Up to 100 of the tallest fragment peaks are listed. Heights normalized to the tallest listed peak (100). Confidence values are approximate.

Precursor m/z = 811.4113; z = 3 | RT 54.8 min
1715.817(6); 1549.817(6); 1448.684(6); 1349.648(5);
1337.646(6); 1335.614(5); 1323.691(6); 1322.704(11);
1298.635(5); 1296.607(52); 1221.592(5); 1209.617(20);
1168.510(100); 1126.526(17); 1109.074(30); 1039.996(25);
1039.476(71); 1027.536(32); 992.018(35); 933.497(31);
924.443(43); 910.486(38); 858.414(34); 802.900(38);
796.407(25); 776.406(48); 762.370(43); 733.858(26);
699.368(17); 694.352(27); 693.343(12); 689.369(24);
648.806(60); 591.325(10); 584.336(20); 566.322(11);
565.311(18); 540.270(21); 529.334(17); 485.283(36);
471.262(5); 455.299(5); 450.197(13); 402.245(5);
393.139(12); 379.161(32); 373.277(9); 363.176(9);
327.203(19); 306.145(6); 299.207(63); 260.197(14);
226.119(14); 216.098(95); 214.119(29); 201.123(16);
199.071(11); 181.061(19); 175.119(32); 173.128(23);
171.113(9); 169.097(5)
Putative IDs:
1. SQYAYAAQNLLSHDSHSSVILK (probable)
Modified residues: none | Monoisotopic mass: 2431.2132 Da | Share of listed intensity explained: 23% | Protein: Cyclin-T1 (Ccnt1, Q9QWV9) | Residues whose order the peaks leave open: S1-Q2, A6-L10, S12-V19, L21-K22
What each peak is:
b2-NH3: 199.071
b2: 216.098
y2: 260.197
internal-AYA: 306.145
y3: 373.277
b3: 379.161
b4: 450.197
y17 2+: 910.486
y18 2+: 992.018
y19 2+: 1027.536
y20 2+: 1109.074
y11: 1209.617
y12: 1322.704

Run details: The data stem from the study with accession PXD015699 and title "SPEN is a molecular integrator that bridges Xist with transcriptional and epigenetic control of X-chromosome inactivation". Sampled organism(s): Mus musculus. Nuclear extracts from 50 million cells, sonication and Benzonase digestion, overnight GFP-trap magnetic agarose immunoprecipitation, five washes. The sample: material: nuclear extract; extract: GFP-trap immunoprecipitate. Proteins were subjected to digestion with trypsin. How were the spectra acquired? On Q Exactive HF-X, using HCD.